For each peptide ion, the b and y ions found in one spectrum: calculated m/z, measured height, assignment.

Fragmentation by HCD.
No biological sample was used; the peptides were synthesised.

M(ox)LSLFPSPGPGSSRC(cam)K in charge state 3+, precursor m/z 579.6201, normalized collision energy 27
1129.542/8 y11;
1032.489/3 y10;
946.470/3 b9;
945.457/10 y9;
848.404/6 y8;
795.409/13 y15++;
792.396/3 b7;
791.383/6 y7;
738.867/100 y14++;
695.351/23 y13++;
638.809/44 y12++;
637.309/1 y5;
608.311/7 b5;
565.275/87 y11++;
550.277/2 y4;
516.748/6 y10++;
473.232/45 y9++;
461.243/2 b4;
424.706/2 y8++;
396.195/11 y7++;
348.159/9 b3;
261.127/32 b2;
147.113/6 y1

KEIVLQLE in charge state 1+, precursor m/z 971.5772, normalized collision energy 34
824.524/34 b7;
714.440/2 y6;
711.440/56 b6;
601.356/3 y5;
583.381/80 b5;
502.287/6 y4;
470.297/100 b4;
389.203/8 y3;
371.229/82 b3;
261.145/12 y2;
258.145/48 b2;
148.060/8 y1

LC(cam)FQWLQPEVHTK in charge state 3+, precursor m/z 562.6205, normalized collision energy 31
1137.605/4 y9;
951.526/4 y8;
848.412/6 b6;
838.442/5 y7;
735.328/32 b5;
710.383/100 y6;
613.330/6 y5;
549.249/16 b4;
484.288/13 y4;
421.190/5 b3;
385.219/15 y3;
355.695/27 y6++;
274.122/22 b2;
248.160/5 y2;
147.113/2 y1

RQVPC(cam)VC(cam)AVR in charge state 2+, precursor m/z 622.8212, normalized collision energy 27
1088.534/100 y9;
1070.523/79 b9;
971.455/36 b8;
960.475/22 y8;
900.418/9 b7;
861.407/53 y7;
740.387/9 b6;
486.231/20 b8++;
450.713/9 b7++;
431.207/8 y7++;
384.235/32 b3;
175.119/88 y1

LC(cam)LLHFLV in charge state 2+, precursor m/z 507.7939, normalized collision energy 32
901.496/45 y7;
784.417/90 b6;
741.466/55 y6;
637.349/57 b5;
515.298/52 y4;
392.712/39 b6++;
387.206/29 b3;
319.178/33 b5++;
274.122/100 b2;
118.086/26 y1

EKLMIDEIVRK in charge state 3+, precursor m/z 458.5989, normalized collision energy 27
1003.560/3 y8;
872.520/21 y7;
859.423/6 b7;
759.436/56 y6;
730.380/8 b6;
644.409/35 y5;
622.873/8 y10++;
615.353/5 b5;
614.342/6 b10++;
558.826/100 y9++;
515.366/53 y4;
502.284/58 y8++;
436.764/34 y7++;
402.282/81 y3;
380.222/32 y6++;
371.229/15 b3;
322.708/23 y5++;
303.214/13 y2;
258.187/24 y4++;
258.145/10 b2;
201.645/5 y3++;
147.113/23 y1

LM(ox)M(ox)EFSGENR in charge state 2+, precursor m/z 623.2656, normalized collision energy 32
1132.440/4 y9;
985.404/100 y8;
838.369/79 y7;
709.326/99 y6;
684.273/2 b5;
566.724/40 y9++;
562.258/89 y5;
537.205/13 b4;
493.206/9 y8++;
475.226/35 y4;
418.204/5 y3;
408.162/14 b3;
289.162/35 y2;
261.127/66 b2;
175.119/11 y1

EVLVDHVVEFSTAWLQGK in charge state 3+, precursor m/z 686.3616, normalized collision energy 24
1426.721/7 b13;
1265.652/6 y11;
1254.636/4 b11;
1167.604/21 b10;
1166.584/13 y10;
1037.542/21 y9;
1020.536/42 b9;
914.983/79 y16++;
891.493/35 b8;
890.473/48 y8;
858.441/24 y15++;
808.907/14 y14++;
806.904/6 b14++;
803.441/73 y7;
792.425/16 b7;
702.393/80 y6;
631.356/100 y5;
627.822/9 b11++;
584.306/13 b10++;
519.274/7 y9++;
510.772/13 b9++;
446.250/6 b8++;
445.740/11 y8++;
445.277/40 y4;
402.224/11 y7++;
396.716/5 b7++;
342.202/10 b3;
332.193/24 y3;
229.118/39 b2;
204.134/37 y2;
147.113/4 y1